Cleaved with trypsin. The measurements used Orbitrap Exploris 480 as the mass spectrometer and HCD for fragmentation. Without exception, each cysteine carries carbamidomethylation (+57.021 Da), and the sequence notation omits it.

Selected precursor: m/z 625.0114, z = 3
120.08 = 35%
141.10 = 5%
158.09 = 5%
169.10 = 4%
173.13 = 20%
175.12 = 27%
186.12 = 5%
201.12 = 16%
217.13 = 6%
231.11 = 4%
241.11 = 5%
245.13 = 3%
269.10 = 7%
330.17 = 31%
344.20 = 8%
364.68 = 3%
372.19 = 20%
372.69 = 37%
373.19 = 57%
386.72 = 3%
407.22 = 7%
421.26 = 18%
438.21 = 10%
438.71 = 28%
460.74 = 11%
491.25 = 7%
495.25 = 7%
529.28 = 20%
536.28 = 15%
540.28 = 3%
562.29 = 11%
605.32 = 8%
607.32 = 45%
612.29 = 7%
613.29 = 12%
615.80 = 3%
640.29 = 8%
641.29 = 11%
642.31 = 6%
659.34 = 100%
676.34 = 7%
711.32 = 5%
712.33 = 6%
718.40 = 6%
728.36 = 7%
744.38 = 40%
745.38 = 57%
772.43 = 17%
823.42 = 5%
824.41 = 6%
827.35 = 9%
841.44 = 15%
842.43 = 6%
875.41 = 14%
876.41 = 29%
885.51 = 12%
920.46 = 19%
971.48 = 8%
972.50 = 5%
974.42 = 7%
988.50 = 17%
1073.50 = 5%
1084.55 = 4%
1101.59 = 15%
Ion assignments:
175.12 y1 +R
491.25 y4 +SQT
562.29 y5 +A
659.34 y6 +P
330.17 y6^2
772.43 y7 +L
386.72 y7^2
885.51 y8 +I
372.19 b3 +DKQ
728.36 b6 +LEN
364.68 b6^2
841.44 b7 +L
988.50 b8 +F
1101.59 b9 +I
158.09 y1-NH3
711.32 b6-NH3
823.42 b7-H2O
824.41 b7-NH3
971.48 b8-NH3
1084.55 b9-NH3
344.20 a3
120.08 Imm-F
Rank 1: DKQLENLFILPASQTR 99%
Modifications: none
Error: +1.0 ppm
Measured neutral mass: 1872.012 Da